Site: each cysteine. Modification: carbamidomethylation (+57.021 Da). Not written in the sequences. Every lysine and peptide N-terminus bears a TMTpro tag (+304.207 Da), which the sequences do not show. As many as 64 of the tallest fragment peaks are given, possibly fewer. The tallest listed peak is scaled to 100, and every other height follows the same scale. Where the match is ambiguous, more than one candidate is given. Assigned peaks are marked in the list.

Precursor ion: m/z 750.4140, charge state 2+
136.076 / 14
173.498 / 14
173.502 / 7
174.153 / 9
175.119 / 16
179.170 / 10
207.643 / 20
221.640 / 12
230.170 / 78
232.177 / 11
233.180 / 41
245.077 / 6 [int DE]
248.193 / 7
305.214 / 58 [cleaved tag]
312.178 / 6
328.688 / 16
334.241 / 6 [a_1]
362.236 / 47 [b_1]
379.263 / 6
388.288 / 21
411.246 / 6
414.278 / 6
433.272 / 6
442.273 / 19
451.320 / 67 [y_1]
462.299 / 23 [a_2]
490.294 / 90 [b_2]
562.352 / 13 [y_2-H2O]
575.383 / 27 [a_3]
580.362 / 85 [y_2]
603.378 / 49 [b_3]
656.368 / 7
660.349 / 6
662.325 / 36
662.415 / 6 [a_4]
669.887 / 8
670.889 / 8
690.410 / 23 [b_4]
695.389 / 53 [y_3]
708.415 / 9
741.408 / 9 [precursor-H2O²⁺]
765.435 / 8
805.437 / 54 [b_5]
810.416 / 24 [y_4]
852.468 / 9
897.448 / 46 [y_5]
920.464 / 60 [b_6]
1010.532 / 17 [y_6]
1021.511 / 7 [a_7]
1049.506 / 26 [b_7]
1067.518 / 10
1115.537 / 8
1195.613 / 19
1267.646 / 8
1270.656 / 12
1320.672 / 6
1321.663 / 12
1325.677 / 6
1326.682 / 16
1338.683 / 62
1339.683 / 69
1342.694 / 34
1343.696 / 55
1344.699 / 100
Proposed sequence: GQLSDDEK
Posterior probability: 0.99
Modified residues: only the fixed ones; Formula: C51[13C]14H108N12[15N]4O23; Calculated mass: 1498.8124 Da; Error: +0.7 ppm; Share of listed intensity explained: 49%; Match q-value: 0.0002; Observed mass: 1498.813 Da; Stretches of unproven order: none

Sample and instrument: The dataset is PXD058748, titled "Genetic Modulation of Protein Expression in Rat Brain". Source organism: Rattus norvegicus. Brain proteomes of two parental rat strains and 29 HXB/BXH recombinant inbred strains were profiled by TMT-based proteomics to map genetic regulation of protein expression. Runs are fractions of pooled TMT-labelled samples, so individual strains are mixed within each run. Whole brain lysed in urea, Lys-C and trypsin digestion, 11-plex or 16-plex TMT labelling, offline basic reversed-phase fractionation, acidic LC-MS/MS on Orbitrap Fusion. Sample conditions: material: whole brain. Protease: trypsin. Setup: Orbitrap Fusion, HCD.